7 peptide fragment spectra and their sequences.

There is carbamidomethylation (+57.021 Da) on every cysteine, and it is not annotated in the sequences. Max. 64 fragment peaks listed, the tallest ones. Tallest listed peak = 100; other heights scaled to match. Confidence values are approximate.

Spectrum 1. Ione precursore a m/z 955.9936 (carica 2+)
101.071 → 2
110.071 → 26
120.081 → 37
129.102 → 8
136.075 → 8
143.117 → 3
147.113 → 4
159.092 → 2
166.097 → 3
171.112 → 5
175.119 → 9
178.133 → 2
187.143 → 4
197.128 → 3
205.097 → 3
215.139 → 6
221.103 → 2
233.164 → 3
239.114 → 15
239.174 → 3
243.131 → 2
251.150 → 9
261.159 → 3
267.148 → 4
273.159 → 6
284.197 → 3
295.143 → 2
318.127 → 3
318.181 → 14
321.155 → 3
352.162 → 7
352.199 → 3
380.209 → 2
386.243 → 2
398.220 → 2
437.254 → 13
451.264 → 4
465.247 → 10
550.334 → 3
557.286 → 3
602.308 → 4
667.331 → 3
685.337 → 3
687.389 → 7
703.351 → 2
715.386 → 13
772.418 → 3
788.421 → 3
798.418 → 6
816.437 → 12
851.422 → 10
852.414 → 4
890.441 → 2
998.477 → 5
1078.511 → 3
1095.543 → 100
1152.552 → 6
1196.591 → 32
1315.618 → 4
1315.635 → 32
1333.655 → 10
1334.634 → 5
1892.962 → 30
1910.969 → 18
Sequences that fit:
- LGFFLHTPFPSSEIYR (99%)
Formula: C93H131N21O23 | Error: -0.0 ppm
Annotated peaks:
ion	m/z
y1+	175.119
y3+	451.264
y5+	667.331
y7+	851.422
y8+	998.477
y9+	1095.543
y10+	1196.591
y11+	1333.655
b2+	171.112
b3+	318.181
b4+	465.247
b6+	715.386
b7+	816.437
y2-NH3+	321.155
y9-NH3+	1078.511
y11-H2O+	1315.635
y15-H2O++	890.441
b7-H2O+	798.418
a2+	143.117
a4+	437.254
parent+	1910.969
internal GF	205.097
internal EI-CO	215.139
internal HT-H2O	221.103
internal FL-CO	233.164
internal HT	239.114
internal EI	243.131
internal LH	251.150
internal FL	261.159
internal FF-CO	267.148
internal FF	295.143
internal GFF	352.162
internal LHT	352.199
internal FLH	398.220
imm. H	110.071
imm. F	120.081
imm. Y	136.075

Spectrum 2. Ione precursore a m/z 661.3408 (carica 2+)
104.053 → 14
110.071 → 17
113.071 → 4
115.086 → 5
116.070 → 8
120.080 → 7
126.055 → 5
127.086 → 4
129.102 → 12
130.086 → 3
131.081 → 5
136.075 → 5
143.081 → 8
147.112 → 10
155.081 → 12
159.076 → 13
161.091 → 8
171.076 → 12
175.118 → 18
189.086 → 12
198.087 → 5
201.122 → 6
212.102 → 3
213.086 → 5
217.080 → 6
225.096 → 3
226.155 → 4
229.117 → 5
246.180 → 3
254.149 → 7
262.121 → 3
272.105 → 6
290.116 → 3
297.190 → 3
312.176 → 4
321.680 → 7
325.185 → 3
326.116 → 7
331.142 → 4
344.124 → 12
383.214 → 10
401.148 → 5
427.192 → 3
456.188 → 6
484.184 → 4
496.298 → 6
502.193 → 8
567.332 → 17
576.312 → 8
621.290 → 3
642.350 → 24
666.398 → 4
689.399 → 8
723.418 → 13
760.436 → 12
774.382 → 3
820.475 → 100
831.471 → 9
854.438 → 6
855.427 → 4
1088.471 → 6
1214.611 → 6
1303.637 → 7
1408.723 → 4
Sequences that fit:
- [Gln->pyro-Glu]-QTMGTPGVALAHR (99%)
Formula: C56H92N18O17S | Error: +4.7 ppm
Annotated peaks:
ion	m/z
y1+	175.118
y2+	312.176
y3+	383.214
y4+	496.298
y5+	567.332
y6+	666.398
y7+	723.418
y8+	820.475
b2+	213.086
b3+	344.124
b4+	401.148
b5+	502.193
b3-H2O+	326.116
b5-H2O+	484.184
internal PG-CO	127.086
internal GT-CO	131.081
internal PG	155.081
internal GT	159.076
internal PGV	254.149
internal TMG-H2O	272.105
internal TMG	290.116
internal PGVA	325.185
imm. M	104.053
imm. H	110.071

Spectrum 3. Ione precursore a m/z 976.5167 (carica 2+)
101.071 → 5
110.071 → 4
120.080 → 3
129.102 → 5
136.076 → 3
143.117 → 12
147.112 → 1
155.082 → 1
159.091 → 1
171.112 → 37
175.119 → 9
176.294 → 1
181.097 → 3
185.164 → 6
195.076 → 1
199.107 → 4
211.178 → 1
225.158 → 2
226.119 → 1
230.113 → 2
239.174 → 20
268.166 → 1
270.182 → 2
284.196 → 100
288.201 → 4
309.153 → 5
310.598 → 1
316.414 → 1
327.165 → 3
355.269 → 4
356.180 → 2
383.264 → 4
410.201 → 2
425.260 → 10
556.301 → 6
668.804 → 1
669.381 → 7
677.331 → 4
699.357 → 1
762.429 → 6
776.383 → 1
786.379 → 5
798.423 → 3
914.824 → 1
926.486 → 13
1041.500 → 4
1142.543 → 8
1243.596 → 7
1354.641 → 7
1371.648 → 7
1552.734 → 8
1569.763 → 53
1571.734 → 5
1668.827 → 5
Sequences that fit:
- GLLVPTQTTDQELMHIR (99%)
Formula: C84H142N24O27S | Error: -0.4 ppm
Annotated peaks:
ion	m/z
y1+	175.119
y2+	288.201
y3+	425.260
y4+	556.301
y5+	669.381
y6+	798.423
y7+	926.486
y8+	1041.500
y9+	1142.543
y10+	1243.596
y11+	1371.648
y13+	1569.763
y14+	1668.827
b2+	171.112
b3+	284.196
b4+	383.264
y11-NH3+	1354.641
y11-H2O++	677.331
y13-NH3+	1552.734
y13-H2O++	776.383
a2+	143.117
a4+	355.269
internal PT-H2O	181.097
internal PT	199.107
internal TQ	230.113
internal PTQ-H2O	309.153
internal PTQ	327.165
imm. Q	101.071
imm. H	110.071

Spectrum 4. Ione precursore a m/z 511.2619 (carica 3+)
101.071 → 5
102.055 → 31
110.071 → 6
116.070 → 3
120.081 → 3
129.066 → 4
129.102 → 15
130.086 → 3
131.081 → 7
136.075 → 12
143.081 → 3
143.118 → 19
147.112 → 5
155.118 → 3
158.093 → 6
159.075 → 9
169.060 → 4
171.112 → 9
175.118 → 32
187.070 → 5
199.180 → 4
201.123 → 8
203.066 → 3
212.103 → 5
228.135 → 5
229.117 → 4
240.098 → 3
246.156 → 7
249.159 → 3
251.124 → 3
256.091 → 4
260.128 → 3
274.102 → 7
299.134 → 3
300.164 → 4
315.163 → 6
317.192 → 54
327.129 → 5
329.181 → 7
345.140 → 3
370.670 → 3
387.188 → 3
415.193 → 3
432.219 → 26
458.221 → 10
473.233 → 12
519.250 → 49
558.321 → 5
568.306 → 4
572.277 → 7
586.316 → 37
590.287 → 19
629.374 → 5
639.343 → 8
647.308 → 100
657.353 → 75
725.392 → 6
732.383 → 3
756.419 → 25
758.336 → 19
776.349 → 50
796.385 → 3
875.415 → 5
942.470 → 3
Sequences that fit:
- KADTGIAVEGASDAAR (99%)
Formula: C62H106N20O25 | Error: +0.0 ppm
Annotated peaks:
ion	m/z
y1+	175.118
y2+	246.156
y3+	317.192
y4+	432.219
y5+	519.250
y5++	260.128
y6+	590.287
y7+	647.308
y8+	776.349
y9+	875.415
b3+	315.163
b5+	473.233
b6+	586.316
b7+	657.353
b7++	329.181
b8+	756.419
y1-NH3+	158.093
y3-NH3+	300.164
y4-NH3+	415.193
y5-H2O++	251.124
y6-H2O+	572.277
y8-H2O+	758.336
b6-H2O+	568.306
b7-H2O+	639.343
a6+	558.321
internal GA-CO	101.071
internal GA	129.066
internal TG-CO	131.081
internal AA	143.081
internal GI-CO	143.118
internal TG	159.075
internal GI	171.112
internal AD	187.070
internal VE-CO	201.123
internal SD	203.066
internal VE	229.117
internal DTG-H2O	256.091
internal DTG	274.102
internal ADTG	345.140
internal DTGI	387.188
imm. E	102.055

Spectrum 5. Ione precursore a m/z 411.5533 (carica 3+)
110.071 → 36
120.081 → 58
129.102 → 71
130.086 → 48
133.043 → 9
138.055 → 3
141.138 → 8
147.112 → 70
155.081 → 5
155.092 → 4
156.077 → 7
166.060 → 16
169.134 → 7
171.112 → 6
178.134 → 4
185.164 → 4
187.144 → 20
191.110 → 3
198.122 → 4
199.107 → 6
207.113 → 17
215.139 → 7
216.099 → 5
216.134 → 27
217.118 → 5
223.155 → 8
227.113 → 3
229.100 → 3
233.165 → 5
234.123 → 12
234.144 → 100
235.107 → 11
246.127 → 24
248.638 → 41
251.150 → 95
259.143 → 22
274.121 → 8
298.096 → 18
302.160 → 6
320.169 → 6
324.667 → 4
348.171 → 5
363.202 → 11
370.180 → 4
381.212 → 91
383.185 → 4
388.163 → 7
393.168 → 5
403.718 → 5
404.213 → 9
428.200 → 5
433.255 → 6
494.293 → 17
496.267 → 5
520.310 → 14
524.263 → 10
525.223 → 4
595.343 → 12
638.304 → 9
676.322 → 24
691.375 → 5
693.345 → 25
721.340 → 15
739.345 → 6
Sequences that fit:
- LHCLNTLFSK (99%)
Formula: C55H89N15O15S | Error: -0.2 ppm
Annotated peaks:
ion	m/z
y1+	147.112
y2+	234.144
y3+	381.212
y3++	191.110
y4+	494.293
y5+	595.343
b2+	251.150
b4+	524.263
b5+	638.304
b6++	370.180
y1-H2O+	129.102
y1-NH3+	130.086
y2-H2O+	216.134
y2-NH3+	217.118
y3-H2O+	363.202
y6-H2O+	691.375
b3-H2O+	393.168
b6-H2O+	721.340
a2+	223.155
a3+	383.185
a4+	496.267
internal TL-CO	187.144
internal FS-CO	207.113
internal TL	215.139
internal NT	216.099
internal FS	235.107
internal CL-CO	246.127
internal CL	274.121
internal HC	298.096
internal CLN	388.163
internal HCLN	525.223
imm. H	110.071
imm. F	120.081
imm. C(cam)	133.043

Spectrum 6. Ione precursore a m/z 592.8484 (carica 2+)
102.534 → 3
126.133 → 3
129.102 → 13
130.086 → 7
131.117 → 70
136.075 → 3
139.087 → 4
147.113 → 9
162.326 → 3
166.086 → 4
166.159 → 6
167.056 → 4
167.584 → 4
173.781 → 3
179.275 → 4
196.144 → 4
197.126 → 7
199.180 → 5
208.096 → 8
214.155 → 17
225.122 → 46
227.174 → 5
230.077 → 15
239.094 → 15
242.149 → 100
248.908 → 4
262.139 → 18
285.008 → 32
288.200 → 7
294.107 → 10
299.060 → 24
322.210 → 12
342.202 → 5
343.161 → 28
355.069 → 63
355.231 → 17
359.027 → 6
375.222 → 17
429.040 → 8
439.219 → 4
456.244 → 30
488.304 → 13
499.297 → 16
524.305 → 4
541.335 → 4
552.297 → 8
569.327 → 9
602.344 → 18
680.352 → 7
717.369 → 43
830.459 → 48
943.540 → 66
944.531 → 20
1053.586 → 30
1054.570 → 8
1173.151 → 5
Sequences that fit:
- IQLIDNLLDK (99%)
Formula: C53H93N13O17 | Error: +0.9 ppm
Annotated peaks:
ion	m/z
y1+	147.113
y2+	262.139
y3+	375.222
y4+	488.304
y5+	602.344
y6+	717.369
y7+	830.459
y8+	943.540
b2+	242.149
b3+	355.231
y1-H2O+	129.102
y1-NH3+	130.086
y9-H2O+	1053.586
y9-NH3+	1054.570
b2-NH3+	225.122
b6-NH3+	680.352
a2+	214.155
internal LI-CO	199.180
internal LI	227.174
internal DN	230.077
internal LID	342.202
internal IDN	343.161
internal LIDN	456.244

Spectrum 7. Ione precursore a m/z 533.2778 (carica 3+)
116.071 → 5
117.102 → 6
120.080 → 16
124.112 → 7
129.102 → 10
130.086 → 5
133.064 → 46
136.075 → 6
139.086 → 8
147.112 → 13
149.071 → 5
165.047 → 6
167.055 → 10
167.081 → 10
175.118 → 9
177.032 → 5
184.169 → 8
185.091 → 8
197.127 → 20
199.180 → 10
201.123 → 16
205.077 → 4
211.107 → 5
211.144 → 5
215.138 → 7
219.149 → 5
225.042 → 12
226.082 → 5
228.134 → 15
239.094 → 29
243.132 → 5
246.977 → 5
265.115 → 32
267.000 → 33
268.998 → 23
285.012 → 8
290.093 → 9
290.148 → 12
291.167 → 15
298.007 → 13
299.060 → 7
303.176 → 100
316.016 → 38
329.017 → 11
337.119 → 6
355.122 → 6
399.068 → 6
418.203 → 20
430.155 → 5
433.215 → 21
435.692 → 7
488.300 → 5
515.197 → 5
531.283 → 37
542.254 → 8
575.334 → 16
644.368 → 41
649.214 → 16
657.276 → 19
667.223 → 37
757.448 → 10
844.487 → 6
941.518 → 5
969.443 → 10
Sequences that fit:
- VQENADPSLLLDQR (99%)
Formula: C67H112N20O25 | Error: +0.5 ppm
Annotated peaks:
ion	m/z
y1+	175.118
y2+	303.176
y3+	418.203
y4+	531.283
y5+	644.368
y6+	757.448
y7+	844.487
b2+	228.134
b5+	542.254
b6+	657.276
b2-NH3+	211.107
internal ENAD	430.155

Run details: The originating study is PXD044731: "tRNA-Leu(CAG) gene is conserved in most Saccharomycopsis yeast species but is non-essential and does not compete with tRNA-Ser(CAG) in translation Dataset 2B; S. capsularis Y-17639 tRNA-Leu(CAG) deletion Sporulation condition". Sample from Saccharomycopsis capsularis. Cells scraped from YM agar after 24 days; Preomics iST lysis, LysC/trypsin digestion, optional iST fractionation; C18 nanoLC (60 or 180 min gradient) on Q Exactive, data-dependent top-12 HCD. Proteolysis was carried out with trypsin. Data were collected on Q Exactive. These are deconvoluted peaks, so an ion of higher charge, the precursor included, can appear at its 1+ m/z.